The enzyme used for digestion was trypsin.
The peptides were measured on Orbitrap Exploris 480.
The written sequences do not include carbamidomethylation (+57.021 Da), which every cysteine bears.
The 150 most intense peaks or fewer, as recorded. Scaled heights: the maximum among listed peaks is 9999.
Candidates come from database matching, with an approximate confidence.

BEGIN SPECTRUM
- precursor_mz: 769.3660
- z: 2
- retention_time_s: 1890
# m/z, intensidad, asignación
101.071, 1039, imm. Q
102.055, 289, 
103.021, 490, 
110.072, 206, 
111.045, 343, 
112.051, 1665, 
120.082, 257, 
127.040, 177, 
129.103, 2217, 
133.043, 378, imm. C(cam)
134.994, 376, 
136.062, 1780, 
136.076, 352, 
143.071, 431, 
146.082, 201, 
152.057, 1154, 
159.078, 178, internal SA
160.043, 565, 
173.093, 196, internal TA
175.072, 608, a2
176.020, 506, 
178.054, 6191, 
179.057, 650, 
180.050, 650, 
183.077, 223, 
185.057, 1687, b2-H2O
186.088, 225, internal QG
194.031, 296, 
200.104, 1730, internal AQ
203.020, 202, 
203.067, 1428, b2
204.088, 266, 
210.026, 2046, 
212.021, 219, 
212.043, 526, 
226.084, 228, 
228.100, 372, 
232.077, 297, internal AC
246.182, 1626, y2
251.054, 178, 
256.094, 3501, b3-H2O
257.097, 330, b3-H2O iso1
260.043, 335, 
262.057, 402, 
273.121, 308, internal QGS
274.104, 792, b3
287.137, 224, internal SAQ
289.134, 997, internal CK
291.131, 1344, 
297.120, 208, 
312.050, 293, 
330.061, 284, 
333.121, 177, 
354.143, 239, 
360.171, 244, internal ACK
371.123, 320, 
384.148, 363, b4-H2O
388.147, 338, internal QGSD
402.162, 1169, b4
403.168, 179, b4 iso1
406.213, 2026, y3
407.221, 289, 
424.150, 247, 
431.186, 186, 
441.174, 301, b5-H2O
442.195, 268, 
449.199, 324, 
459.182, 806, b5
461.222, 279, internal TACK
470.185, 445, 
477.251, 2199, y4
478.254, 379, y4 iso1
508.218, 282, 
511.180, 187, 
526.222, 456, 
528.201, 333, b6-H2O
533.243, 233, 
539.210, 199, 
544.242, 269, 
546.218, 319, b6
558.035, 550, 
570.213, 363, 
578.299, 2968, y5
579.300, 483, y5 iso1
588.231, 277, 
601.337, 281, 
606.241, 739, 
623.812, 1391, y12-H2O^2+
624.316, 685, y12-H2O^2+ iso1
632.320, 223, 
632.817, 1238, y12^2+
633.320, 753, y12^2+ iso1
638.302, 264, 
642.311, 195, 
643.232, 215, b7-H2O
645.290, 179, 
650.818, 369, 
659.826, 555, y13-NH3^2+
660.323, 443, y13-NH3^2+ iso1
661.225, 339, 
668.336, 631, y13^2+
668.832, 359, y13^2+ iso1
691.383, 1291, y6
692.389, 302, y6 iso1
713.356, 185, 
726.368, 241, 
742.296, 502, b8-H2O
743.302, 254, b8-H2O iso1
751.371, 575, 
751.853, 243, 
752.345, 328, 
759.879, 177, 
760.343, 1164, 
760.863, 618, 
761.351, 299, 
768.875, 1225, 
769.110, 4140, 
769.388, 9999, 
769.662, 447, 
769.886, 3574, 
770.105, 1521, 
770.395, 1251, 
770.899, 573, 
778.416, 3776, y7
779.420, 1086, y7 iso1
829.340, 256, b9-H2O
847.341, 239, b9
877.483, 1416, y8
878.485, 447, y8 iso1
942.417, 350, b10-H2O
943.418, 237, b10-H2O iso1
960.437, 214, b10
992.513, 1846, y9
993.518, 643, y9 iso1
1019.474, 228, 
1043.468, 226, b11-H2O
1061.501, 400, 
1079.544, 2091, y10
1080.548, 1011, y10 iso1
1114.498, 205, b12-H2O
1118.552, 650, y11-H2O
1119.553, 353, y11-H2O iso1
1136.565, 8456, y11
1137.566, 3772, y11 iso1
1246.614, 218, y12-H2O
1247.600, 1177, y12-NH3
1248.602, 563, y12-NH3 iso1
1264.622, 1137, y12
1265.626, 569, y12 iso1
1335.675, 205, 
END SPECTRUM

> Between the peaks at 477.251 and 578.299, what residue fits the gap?
The gap amounts to 101.048; the matching residue is threonine (T) at residue mass 101.048.

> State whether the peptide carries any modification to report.
The answer is no.

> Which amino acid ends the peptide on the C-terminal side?
V = valine.

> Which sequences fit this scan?
  DSAQGSDVSLTACKV: 0.99

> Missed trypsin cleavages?
The enzyme failed to cut after K14, giving a count of 1.